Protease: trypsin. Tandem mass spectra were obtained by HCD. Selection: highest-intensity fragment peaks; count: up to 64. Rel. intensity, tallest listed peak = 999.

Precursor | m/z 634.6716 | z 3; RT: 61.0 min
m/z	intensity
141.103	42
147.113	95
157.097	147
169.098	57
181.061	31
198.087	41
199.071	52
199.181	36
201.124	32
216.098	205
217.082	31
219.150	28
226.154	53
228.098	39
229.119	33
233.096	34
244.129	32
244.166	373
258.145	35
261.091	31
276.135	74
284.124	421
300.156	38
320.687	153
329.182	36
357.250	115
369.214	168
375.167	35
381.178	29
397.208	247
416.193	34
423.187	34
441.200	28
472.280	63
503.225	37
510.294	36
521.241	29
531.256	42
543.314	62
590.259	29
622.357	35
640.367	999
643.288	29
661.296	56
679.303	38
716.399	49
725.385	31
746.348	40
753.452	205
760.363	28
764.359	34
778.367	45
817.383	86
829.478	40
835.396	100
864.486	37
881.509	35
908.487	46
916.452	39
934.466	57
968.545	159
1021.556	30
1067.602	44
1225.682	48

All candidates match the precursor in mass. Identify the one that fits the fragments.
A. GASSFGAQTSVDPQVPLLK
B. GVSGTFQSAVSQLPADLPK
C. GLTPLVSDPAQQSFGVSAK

GVSGTFQSAVSQLPADLPK, option B. b and y ions matched to peaks: 2 for A, 17 for B and 2 for C.

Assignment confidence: high, 99%
Matched peaks: 147.113 y1, 244.166 y2, 357.250 y3, 472.280 y4, 543.314 y5, 640.367 y6, 320.687 y6++, 753.452 y7, 881.509 y8, 968.545 y9, 1067.602 y10, 1225.682 y12, 157.097 b2, 244.129 b3, 764.359 b8, 835.396 b9, 934.466 b10, 226.154 y2-H2O, 622.357 y6-H2O, 864.486 y8-NH3, 531.256 b6-H2O, 746.348 b8-H2O, 817.383 b9-H2O, 916.452 b10-H2O, 141.103 internal-PA-CO, 169.098 internal-PA, 198.087 internal-QS-H2O, 201.124 internal-DL-CO, 216.098 internal-QS, 229.119 internal-DL, 258.145 internal-SAV, 276.135 internal-FQ, 284.124 internal-PAD, 300.156 internal-ADL, 329.182 internal-SQL, 397.208 internal-LPAD